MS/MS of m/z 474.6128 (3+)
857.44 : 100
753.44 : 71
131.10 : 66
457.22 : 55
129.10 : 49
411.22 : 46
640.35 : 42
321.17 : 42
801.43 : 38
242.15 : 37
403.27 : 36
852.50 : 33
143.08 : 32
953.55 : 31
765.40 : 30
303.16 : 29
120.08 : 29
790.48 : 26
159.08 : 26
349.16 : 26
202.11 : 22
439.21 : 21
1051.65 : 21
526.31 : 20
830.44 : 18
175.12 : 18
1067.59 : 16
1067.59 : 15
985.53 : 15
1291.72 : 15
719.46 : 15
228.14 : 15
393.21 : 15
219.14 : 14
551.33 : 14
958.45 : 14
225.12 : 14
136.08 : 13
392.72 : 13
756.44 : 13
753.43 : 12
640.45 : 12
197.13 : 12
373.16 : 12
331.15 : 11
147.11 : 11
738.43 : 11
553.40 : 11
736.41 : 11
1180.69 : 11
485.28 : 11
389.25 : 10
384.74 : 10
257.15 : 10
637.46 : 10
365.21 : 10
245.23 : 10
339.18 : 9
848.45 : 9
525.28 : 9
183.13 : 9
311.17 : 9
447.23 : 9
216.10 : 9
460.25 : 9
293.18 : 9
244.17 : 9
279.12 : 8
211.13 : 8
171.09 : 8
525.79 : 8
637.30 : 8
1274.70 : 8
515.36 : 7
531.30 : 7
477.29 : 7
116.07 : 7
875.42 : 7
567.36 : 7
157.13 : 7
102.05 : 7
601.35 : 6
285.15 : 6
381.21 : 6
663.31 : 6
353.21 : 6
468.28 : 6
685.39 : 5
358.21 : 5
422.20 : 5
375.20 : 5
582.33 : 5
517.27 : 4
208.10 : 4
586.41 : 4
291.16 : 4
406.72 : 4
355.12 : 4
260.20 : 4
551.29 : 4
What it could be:
1) LQLNTVLNHITR 0.99
Formula: C62H108N20O18; Theoretical neutral mass: 1420.8150 Da; Mass error: +1.1 ppm; Share of listed intensity explained: 21%; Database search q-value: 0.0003
Marked peaks: y(6) = 753.44, y(5) = 640.35, b(2) = 242.15, y(7) = 852.50, y(8) = 953.55, y(4) = 526.31, y(1) = 175.12, y(9) = 1067.59, y(11)-17 = 1291.72, b(2)-17 = 225.12, y(6)-17 = 736.41, y(10) = 1180.69, y(3) = 389.25, y(9)-17(2+) = 525.79, y(8)-18(2+) = 468.28, y(10)-17(2+) = 582.33

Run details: The proteins were cleaved with trypsin.